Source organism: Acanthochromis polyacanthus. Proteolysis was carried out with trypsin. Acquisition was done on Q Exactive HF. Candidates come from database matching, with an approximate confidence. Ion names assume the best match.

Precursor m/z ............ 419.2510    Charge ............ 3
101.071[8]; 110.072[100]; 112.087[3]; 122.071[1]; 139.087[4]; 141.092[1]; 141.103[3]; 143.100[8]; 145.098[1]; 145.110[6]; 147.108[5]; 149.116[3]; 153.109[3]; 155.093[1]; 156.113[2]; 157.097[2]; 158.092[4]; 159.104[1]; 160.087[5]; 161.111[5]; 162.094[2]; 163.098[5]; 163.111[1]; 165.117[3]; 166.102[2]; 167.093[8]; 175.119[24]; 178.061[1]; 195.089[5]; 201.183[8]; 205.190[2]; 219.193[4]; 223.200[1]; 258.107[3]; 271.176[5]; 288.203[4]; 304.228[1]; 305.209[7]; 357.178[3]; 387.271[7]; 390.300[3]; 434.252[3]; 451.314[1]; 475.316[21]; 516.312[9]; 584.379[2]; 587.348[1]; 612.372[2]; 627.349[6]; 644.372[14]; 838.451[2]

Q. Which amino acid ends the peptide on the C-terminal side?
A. Arginine, R.

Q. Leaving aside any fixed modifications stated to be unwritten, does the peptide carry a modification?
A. Yes, as follows: an iTRAQ 8-plex tag on the N-terminus.

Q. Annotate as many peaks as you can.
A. 175.119: y_1; 288.203: y_2; 387.271: y_3; 516.312: y_4; 644.372: y_5; 838.451: y_7; 475.316: b_2; 612.372: b_3; 158.092: y_1-NH3; 271.176: y_2-NH3; 627.349: y_5-NH3; 390.300: a_1; 584.379: a_3; 167.093: internal GH-CO; 195.089: internal GH; 258.107: internal QE; 357.178: internal QEV; 101.071: imm. Q; 110.072: imm. H; 112.087: imm. R-NH3

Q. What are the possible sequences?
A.
#1 [iTRAQ8plex]-IGHQEVIR - very high

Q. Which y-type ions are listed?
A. y1, y2, y3, y4, y5 and y7.

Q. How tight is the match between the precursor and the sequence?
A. The calculated m/z equals 419.2523; accordingly, the error equals -3.1 ppm.

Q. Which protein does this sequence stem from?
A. peptidylprolyl isomerase (A0A3Q1FX87), residues 81 to 88.